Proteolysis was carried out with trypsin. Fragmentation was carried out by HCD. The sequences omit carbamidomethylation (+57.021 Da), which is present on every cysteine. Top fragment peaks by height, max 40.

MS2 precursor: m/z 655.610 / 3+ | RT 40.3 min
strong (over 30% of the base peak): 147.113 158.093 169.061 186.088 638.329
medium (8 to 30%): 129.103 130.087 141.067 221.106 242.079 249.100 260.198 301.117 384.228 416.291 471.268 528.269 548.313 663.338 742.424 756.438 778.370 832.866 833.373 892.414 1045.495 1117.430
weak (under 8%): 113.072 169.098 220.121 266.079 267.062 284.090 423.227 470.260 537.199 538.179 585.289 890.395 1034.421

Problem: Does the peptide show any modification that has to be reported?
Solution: No, there is none to report.

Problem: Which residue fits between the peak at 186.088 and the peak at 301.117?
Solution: The two peaks differ by 115.029; this matches aspartate (D), residue mass 115.027.

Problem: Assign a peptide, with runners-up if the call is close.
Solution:
* NADPCRNNMNDDSSNLK, 0.99

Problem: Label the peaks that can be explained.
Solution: 147.113 y1 +K, 260.198 y2 +L, 548.313 y5 +SSN, 663.338 y6 +D, 778.370 y7 +D, 892.414 y8 +N, 832.866 y14++, 890.395 y15++ +D, 186.088 b2 +NA, 301.117 b3 +D, 129.103 y1-H2O, 130.087 y1-NH3, 169.061 b2-NH3, 284.090 b3-NH3, 158.093 a2, 833.373 y14++ M+1

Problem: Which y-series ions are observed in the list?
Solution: y1, y2, y5, y6, y7, y8, y14 and y15.

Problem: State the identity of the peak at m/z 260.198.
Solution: What appears at m/z 260.198 is y2, namely the last 2 residues (LK), charge 1+.

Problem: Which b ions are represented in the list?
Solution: b2 and b3.

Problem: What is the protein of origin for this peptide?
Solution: Histone acetyltransferase KAT6B (KAT6B, Q8WYB5), residues 1216 to 1232.